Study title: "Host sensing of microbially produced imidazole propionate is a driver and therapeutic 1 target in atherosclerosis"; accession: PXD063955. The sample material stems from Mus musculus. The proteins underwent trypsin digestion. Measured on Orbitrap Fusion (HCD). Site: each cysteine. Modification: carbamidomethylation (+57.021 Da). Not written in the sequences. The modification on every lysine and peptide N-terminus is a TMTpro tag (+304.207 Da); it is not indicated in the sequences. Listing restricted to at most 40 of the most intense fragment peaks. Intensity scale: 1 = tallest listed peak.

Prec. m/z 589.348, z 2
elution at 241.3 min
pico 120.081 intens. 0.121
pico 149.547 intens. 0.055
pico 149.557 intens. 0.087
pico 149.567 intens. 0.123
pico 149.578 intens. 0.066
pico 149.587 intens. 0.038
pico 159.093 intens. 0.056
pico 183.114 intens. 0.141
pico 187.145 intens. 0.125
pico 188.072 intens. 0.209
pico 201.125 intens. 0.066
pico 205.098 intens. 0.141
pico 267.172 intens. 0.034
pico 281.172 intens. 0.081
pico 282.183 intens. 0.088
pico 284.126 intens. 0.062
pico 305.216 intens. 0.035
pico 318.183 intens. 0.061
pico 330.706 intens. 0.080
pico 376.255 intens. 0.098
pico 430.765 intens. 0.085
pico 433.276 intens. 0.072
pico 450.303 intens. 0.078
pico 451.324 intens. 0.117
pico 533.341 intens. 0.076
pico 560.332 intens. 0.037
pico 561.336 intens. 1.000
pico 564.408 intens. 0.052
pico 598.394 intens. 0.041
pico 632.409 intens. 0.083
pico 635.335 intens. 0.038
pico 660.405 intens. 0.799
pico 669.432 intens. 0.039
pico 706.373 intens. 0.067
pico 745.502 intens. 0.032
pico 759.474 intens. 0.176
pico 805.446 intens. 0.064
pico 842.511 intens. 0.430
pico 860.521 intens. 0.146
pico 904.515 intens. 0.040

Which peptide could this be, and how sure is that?
AGQVVTIW
Confidence: high
Other contenders: none found

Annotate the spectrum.
159.09 = immonium W | 183.11 = internal VT-H2O | 201.13 = internal VT | 205.10 = y1 | 305.22 = tag ion | 318.18 = y2 | 376.26 = b1 | 433.28 = b2 | 533.34 = a3 | 561.34 = b3 | 632.41 = a4 | 660.41 = b4 | 759.47 = b5 | 842.51 = b6-H2O | 860.52 = b6

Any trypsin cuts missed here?
Zero missed sites.

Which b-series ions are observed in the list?
b1, b2, b3, b4, b5 and b6.

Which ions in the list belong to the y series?
y1 and y2.

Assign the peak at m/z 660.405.
The identity of the m/z 660.405 peak is b4: the first 4 residues (AGQV), charge 1+.